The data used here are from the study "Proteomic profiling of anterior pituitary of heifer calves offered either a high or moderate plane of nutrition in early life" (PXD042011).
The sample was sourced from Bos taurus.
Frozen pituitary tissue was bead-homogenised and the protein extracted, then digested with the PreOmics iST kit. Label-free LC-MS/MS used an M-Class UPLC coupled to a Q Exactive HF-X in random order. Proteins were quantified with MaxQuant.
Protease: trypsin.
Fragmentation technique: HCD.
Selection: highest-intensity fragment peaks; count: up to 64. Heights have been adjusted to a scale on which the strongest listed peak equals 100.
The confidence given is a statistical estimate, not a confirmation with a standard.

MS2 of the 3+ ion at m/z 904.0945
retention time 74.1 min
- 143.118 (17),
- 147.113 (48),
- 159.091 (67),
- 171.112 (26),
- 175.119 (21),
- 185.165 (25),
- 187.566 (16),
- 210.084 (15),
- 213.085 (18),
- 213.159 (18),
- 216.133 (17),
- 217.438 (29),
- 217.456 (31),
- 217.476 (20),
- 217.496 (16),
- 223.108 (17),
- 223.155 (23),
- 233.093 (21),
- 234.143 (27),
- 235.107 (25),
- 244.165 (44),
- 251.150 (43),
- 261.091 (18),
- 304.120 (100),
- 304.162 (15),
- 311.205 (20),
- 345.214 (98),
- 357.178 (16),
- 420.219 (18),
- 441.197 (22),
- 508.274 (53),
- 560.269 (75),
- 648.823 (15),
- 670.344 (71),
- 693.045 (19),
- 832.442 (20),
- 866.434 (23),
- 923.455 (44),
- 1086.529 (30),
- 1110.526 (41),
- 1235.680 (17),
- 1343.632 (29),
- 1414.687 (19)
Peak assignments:
y1+: 147.11
y3+: 345.21
y4+: 508.27
y8+: 866.43
y9+: 923.46
y10+: 1086.53
y12+: 1343.63
y13+: 1414.69
b5+: 670.34
b9+: 1110.53
internal PDVE: 441.20
immonium W: 159.09
Peptide matches:
1) ARQWQPDVEWAEQYGGAVMYPTK 90%
Mods: none | Calculated mass: 2709.2646 Da | Mass error: -1.1 ppm | Intensity explained: 40% | Bond coverage: 10 of 22 | Protein's organism: Bos taurus | Measured neutral mass: 2709.262 Da | Specificity: one end was not made by the enzyme | Stretches of unproven order: A1-Q5, P6-E9, E12-Q13, G16-M19, P21-T22